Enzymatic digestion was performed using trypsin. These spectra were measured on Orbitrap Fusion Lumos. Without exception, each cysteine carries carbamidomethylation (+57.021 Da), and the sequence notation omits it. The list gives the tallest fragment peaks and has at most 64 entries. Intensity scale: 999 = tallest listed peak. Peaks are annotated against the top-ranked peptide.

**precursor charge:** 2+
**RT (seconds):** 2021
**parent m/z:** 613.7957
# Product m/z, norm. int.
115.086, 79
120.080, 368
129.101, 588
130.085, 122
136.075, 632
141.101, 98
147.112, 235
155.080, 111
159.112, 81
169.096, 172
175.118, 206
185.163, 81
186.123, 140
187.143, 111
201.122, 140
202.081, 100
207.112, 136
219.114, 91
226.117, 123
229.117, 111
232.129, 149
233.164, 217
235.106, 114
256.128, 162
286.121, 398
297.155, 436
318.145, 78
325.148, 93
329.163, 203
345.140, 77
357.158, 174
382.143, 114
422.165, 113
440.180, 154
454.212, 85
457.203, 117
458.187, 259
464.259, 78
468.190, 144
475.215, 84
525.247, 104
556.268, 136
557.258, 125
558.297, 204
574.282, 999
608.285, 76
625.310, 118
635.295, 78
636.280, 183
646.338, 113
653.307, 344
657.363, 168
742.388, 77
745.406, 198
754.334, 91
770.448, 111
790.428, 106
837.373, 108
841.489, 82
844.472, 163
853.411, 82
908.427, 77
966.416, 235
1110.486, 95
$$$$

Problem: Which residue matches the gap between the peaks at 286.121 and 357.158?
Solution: Gap of 71.037 observed, consistent with residue mass 71.037 for alanine (A).

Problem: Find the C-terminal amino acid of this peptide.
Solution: It is valine (V).

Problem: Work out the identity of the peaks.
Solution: 232.129: y2 | 574.282: y6 | 286.121: b3 | 357.158: b4 | 454.212: b5 | 525.247: b6 | 653.307: b7 | 908.427: b10 | 556.268: y6-H2O | 557.258: y6-NH3 | 853.411: y9-NH3 | 635.295: b7-H2O | 636.280: b7-NH3 | 329.163: a4 | 625.310: a7 | 226.117: int(GPA) | 256.128: int(PGT) | 297.155: int(PAQ) | 457.203: int(PGTSN)

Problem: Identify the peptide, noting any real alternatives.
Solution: {"MGPAPAQPGTSNV": 0.99}